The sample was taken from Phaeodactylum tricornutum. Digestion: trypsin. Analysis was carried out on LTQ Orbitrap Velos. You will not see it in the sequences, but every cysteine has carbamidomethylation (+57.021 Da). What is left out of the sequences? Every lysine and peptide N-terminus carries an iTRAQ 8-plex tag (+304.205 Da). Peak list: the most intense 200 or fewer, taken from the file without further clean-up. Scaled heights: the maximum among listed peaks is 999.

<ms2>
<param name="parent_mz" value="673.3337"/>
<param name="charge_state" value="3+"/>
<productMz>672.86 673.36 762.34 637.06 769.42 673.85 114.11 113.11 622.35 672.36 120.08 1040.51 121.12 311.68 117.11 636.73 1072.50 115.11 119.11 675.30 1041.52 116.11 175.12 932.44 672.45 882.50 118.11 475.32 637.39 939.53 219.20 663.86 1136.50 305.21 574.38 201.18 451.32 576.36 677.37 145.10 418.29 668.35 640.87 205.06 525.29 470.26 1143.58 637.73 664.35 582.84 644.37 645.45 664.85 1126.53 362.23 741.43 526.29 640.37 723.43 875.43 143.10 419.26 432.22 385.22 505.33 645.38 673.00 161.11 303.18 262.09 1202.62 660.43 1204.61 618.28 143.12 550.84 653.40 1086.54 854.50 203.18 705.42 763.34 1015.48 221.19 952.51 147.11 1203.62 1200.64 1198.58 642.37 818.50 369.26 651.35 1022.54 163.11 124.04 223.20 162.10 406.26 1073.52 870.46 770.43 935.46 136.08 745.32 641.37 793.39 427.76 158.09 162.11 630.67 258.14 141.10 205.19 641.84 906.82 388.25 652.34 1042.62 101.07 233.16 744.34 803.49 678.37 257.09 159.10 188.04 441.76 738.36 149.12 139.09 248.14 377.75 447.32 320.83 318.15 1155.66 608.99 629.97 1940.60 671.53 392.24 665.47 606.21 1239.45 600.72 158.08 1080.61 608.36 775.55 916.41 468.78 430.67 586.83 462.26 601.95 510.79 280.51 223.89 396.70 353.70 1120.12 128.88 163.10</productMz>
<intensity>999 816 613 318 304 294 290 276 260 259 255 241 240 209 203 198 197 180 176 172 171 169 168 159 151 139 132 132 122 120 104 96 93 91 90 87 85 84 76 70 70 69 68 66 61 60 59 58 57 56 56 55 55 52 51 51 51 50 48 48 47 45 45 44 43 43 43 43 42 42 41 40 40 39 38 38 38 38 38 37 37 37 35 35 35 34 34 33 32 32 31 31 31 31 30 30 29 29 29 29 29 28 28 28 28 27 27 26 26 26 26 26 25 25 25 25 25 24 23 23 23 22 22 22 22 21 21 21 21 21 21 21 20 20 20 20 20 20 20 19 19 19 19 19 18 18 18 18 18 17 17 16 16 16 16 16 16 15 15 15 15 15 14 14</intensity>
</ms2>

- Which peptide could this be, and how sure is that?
  1) GIM(+15.99)FIGM(+15.99)GISGGEEGAR (confidence 99%)

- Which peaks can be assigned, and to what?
  - 175.12: y(1)+
- 303.18: y(3)+
- 432.22: y(4)+
- 618.28: y(6)+
- 675.30: y(7)+
- 762.34: y(8)+
- 875.43: y(9)+
- 932.44: y(10)+
- 1136.50: y(12)+
- 362.23: b(1)+
- 475.32: b(2)+
- 622.35: b(3)+
- 769.42: b(4)+
- 882.50: b(5)+
- 939.53: b(6)+
- 1143.58: b(8)+
- 158.09: y(1)-NH3+
- 1015.48: y(11)-CH4SO+
- 1072.50: y(12)-CH4SO+
- 705.42: b(4)-CH4SO+
- 447.32: a(2)+
- 741.43: a(4)+
- 258.14: int. GIS
- 262.09: int. GM(+15.99)G
- 318.15: int. IGM(+15.99)
- 113.11: reporter
- 114.11: reporter
- 115.11: reporter
- 116.11: reporter
- 117.11: reporter
- 118.11: reporter
- 119.11: reporter
- 121.12: reporter
- 763.34: y(8)+ M+1

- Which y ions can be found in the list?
  y1, y3, y4, y6, y7, y8, y9, y10 and y12.